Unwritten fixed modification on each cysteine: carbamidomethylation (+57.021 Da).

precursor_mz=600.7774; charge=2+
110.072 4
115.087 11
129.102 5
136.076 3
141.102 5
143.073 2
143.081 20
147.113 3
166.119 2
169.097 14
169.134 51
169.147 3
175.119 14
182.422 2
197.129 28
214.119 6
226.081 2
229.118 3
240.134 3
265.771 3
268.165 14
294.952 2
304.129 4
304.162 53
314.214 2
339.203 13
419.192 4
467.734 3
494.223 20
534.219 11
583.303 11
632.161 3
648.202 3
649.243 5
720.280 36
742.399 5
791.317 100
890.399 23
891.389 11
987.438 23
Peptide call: AAAPVAADDDER (high, 99%)
Formula: C48H77N15O21
Calculated mass: 1199.5418 Da
Precursor error: -1.3 ppm
Intensity explained: 81%
Bond coverage: 9 of 11
From protein: Rab GTPase-binding effector protein 2 (RABEP2, Q9H5N1)
Species: Homo sapiens
Neutral mass: 1199.540 Da
Order not fixed by the main ion series: P4-V5
Annotated peaks:
175.119 → y1
304.162 → y2
419.192 → y3
534.219 → y4
649.243 → y5
720.280 → y6
791.317 → y7
987.438 → y9
494.223 → y9²⁺
143.081 → b2
214.119 → b3
115.087 → a2
141.102 → internal AP-CO
169.097 → internal AP
169.134 → internal PV-CO
197.129 → internal PV
240.134 → internal AAP
268.165 → internal APV
339.203 → internal AAPV

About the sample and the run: Taxon: Homo sapiens. Fragmentation was carried out by HCD.